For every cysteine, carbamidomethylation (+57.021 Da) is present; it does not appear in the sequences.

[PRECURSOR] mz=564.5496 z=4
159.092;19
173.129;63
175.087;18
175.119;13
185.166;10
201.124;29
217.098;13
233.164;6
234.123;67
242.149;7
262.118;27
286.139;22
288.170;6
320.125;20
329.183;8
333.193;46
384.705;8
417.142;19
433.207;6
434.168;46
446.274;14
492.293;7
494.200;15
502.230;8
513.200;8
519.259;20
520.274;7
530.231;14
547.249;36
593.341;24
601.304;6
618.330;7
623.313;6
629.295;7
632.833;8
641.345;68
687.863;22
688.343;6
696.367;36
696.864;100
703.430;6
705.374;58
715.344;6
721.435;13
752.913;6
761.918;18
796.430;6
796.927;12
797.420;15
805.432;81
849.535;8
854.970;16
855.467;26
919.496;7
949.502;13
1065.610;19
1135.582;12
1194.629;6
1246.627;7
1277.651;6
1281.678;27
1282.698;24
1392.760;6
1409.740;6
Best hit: NFGDLVSIQSESEKKFLWK, 99%
Calculated monoisotopic mass: 2254.1634 Da | Intensity explained: 80% | Protein match: Macrophage mannose receptor 1 (MRC1, P22897) | Species: Homo sapiens | Neutral mass: 2254.169 Da | Stretches of unproven order: N1-F2, G3-D4, S12-E13, W18-K19
Fragment matches:
mz,ion
159.092,immonium W
173.129,internal SI-CO
201.124,internal SI
234.123,a(2)
242.149,internal IQ
262.118,b(2)
286.139,internal GDL
320.125,internal FGD
329.183,internal SIQ
333.193,y(2)
417.142,b(4)-NH3
433.207,internal FGDL
434.168,b(4)
446.274,y(3)
519.259,a(5)
530.231,b(5)-NH3
547.249,b(5)
593.341,y(4)
629.295,b(6)-NH3
632.833,y(10)-NH3^2+
641.345,y(10)^2+
696.367,y(11)-H2O^2+
696.864,y(11)-NH3^2+
705.374,y(11)^2+
715.344,b(7)-H2O
721.435,y(5)
752.913,y(12)-H2O^2+
761.918,y(12)^2+
796.430,y(13)-H2O^2+
796.927,y(13)-NH3^2+
805.432,y(13)^2+
849.535,y(6)
854.970,y(14)^2+
855.467,y(14)^2+ iso1
1065.610,y(8)
1194.629,y(9)
1281.678,y(10)
1409.740,y(11)

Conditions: Origin (species): Homo sapiens. Experimental condition: material: extracellular vesicles from monocyte-derived macrophages. The digest was prepared with trypsin. MS/MS fragmentation: HCD.